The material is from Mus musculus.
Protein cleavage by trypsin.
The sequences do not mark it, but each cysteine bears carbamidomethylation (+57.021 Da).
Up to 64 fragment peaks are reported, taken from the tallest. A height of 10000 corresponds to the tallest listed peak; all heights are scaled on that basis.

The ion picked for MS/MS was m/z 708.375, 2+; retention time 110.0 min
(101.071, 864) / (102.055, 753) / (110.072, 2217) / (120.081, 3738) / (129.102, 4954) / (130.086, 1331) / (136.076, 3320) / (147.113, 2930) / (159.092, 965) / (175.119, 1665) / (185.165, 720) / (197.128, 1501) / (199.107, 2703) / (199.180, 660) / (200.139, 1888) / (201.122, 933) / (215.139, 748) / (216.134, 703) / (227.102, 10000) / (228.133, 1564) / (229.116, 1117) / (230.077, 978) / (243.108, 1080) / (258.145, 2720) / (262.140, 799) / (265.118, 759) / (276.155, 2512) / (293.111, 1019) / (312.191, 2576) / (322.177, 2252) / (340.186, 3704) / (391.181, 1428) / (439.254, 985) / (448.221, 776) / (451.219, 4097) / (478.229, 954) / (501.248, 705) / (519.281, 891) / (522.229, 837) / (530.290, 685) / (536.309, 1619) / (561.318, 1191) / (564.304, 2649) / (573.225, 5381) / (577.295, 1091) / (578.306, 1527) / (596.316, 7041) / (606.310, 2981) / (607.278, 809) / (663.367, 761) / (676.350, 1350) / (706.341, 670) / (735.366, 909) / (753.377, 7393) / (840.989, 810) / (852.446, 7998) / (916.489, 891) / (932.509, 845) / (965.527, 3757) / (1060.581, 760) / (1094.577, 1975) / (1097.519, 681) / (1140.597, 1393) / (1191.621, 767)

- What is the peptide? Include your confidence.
  1) (-17.03)-QLPEIVFSKDEK - very strong

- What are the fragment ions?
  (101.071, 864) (Imm-Q) / (102.055, 753) (Imm-E) / (110.072, 2217) (?) / (120.081, 3738) (Imm-F) / (129.102, 4954) (y1-H2O) / (130.086, 1331) (y1-NH3) / (136.076, 3320) (?) / (147.113, 2930) (y1) / (159.092, 965) (?) / (175.119, 1665) (?) / (185.165, 720) (?) / (197.128, 1501) (a2) / (199.107, 2703) (internal PE-CO) / (199.180, 660) (?) / (200.139, 1888) (?) / (201.122, 933) (?) / (215.139, 748) (?) / (216.134, 703) (internal SK) / (227.102, 10000) (internal PE) / (228.133, 1564) (?) / (229.116, 1117) (?) / (230.077, 978) (?) / (243.108, 1080) (?) / (258.145, 2720) (y2-H2O) / (262.140, 799) (?) / (265.118, 759) (?) / (276.155, 2512) (y2) / (293.111, 1019) (?) / (312.191, 2576) (?) / (322.177, 2252) (b3) / (340.186, 3704) (internal LPE) / (391.181, 1428) (y3) / (439.254, 985) (internal PEIV) / (448.221, 776) (?) / (451.219, 4097) (b4) / (478.229, 954) (internal FSKD) / (501.248, 705) (?) / (519.281, 891) (y4) / (522.229, 837) (?) / (530.290, 685) (?) / (536.309, 1619) (a5) / (561.318, 1191) (?) / (564.304, 2649) (b5) / (573.225, 5381) (?) / (577.295, 1091) (?) / (578.306, 1527) (?) / (596.316, 7041) (y10^2) / (606.310, 2981) (y5) / (607.278, 809) (?) / (663.367, 761) (b6) / (676.350, 1350) (?) / (706.341, 670) (?) / (735.366, 909) (y6-H2O) / (753.377, 7393) (y6) / (840.989, 810) (?) / (852.446, 7998) (y7) / (916.489, 891) (?) / (932.509, 845) (?) / (965.527, 3757) (y8) / (1060.581, 760) (?) / (1094.577, 1975) (y9) / (1097.519, 681) (?) / (1140.597, 1393) (b10) / (1191.621, 767) (y10)

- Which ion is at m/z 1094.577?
  m/z 1094.577: y9, the last 9 residues (EIVFSKDEK), charge 1+.

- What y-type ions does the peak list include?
  y1, y2, y3, y4, y5, y6, y7, y8, y9 and y10.

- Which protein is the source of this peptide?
  Protein GPR107 (Gpr107, Q8BUV8), residues 139 to 150.

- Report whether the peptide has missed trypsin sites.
  Count: 1. Location: after K9.